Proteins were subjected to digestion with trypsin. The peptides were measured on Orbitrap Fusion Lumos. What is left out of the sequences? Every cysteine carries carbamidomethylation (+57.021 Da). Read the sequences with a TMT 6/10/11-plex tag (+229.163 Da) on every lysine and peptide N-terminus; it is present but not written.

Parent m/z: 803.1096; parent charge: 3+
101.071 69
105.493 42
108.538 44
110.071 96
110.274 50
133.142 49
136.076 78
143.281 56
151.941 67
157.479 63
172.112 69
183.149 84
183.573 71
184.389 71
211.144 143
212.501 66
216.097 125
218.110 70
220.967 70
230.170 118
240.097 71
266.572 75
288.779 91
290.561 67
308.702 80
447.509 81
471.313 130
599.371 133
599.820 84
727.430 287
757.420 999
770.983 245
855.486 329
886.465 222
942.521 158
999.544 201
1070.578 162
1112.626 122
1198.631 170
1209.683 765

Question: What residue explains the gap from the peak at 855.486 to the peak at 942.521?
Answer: Peak-to-peak difference 87.035; matches serine (S), residue mass 87.032.

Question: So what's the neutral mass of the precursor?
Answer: 2406.307 Da, found by subtracting 1.00728 from the m/z and multiplying the difference by 3.

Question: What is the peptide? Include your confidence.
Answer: {"LQQQQSQQPLLEPSPVTTR": 0.99}

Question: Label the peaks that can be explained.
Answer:
Q immonium	101.071
int PL-CO	183.149
int PL	211.144
int QS	216.097
cleaved tag	230.170
b_2	471.313
b_3	599.371
b_4	727.430
y_7	757.420
b_5	855.486
y_8	886.465
b_6	942.521
y_9	999.544
b_7	1070.578
y_10	1112.626
b_8	1198.631
y_11	1209.683

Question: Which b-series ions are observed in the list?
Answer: b2, b3, b4, b5, b6, b7 and b8.

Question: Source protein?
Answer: Torsin-1A-interacting protein 1 (TOR1AIP1, A0ABI7WCU7), residues 131 to 149.

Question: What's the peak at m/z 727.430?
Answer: Assignment for m/z 727.430: b_4, i.e. the first 4 residues (LQQQ), charge 1+.

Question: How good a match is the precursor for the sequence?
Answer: Using the theoretical m/z of 803.1096, one obtains an error of 0.0 ppm.